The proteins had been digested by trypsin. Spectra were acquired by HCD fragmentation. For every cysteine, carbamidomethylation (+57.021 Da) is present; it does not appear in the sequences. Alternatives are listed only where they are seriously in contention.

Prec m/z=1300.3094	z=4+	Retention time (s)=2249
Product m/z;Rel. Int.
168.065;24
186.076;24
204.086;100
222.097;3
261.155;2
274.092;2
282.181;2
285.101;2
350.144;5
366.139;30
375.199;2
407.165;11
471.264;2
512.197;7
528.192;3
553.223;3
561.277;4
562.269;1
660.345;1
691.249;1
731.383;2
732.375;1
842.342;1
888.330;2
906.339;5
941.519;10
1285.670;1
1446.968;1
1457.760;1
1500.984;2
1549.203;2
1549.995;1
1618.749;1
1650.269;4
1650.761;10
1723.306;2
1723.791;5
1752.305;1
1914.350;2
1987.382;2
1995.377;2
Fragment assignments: no assignments
ID: no confident match